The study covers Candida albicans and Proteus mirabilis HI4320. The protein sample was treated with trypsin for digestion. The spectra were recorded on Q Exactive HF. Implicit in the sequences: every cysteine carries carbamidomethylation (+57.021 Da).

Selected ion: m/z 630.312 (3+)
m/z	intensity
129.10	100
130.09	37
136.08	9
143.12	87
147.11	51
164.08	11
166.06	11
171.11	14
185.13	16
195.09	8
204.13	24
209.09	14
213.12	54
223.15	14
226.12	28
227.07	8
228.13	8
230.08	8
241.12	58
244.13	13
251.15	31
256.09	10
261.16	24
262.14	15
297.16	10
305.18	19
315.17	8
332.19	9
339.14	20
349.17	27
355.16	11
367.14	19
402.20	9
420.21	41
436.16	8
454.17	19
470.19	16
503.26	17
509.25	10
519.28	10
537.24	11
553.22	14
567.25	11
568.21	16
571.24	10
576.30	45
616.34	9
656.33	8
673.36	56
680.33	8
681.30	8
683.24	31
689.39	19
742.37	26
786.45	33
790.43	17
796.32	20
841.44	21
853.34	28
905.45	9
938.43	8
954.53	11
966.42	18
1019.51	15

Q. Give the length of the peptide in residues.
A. Peptide length = 20 residues.

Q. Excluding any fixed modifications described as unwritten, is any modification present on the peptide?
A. Yes, it carries deamidation on N3.

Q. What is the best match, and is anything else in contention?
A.
1. GLN(+0.98)GGHSGGDIHLGLGNANK (0.95)

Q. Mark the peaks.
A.
y1: 147.11
y2: 261.16
y3: 332.19
y5: 503.26
y6: 616.34
y7: 673.36
y8: 786.45
b2: 171.11
b6: 537.24
b8: 681.30
b10: 853.34
b11: 966.42
y1-H2O: 129.10
y1-NH3: 130.09
y2-NH3: 244.13
y3-NH3: 315.17
y7-NH3: 656.33
a2: 143.12
a6: 509.25
a11: 938.43
internal GLG: 228.13
internal N(+0.98)GG: 230.08
internal GGHS: 339.14
internal N(+0.98)GGH: 367.14

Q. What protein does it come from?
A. Cytosol non-specific dipeptidase (pepD, B4EUU6, Proteus mirabilis), residues 210 to 229.

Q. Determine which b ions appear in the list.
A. b2, b6, b8, b10 and b11.